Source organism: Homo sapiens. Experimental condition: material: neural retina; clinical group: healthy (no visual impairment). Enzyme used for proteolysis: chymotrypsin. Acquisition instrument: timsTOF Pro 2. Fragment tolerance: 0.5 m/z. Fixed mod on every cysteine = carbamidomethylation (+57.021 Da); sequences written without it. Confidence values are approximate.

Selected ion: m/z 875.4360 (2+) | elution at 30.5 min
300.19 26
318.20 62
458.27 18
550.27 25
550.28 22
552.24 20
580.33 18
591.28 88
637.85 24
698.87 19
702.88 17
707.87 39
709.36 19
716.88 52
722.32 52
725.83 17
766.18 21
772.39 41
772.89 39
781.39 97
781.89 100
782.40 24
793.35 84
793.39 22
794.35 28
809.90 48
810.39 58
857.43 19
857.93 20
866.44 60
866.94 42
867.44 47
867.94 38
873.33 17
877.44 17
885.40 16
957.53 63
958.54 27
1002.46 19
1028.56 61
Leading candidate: LGESTVRTIAMDGTEGL (secure, 99%)
Calculated mass: 1748.8615 Da
Mass error: -2.3 ppm
Explained intensity: 52%
Bond coverage: 6 of 16
Species: Homo sapiens
Measured neutral mass: 1748.857 Da
Termini: one end was not made by the enzyme
Stretches of unproven order: L1-E3, S4-I9, G13-T14, E15-L17
Annotation: b_15²⁺ or y_15-H2O²⁺ at 781.39; y_6 at 591.28; y_8 at 793.35; b_9 at 957.53; y_3 at 318.20; b_10 at 1028.56; parent-H2O²⁺ at 866.44; b_14²⁺ or y_14-H2O²⁺ at 716.88; y_7 at 722.32; b_16²⁺ or y_16-H2O²⁺ at 809.90; b_9 iso1 at 958.54; b_3 at 300.19; b_12²⁺ at 637.85; y_5-H2O at 458.27; b_11²⁺ at 580.33; y_14²⁺ at 725.83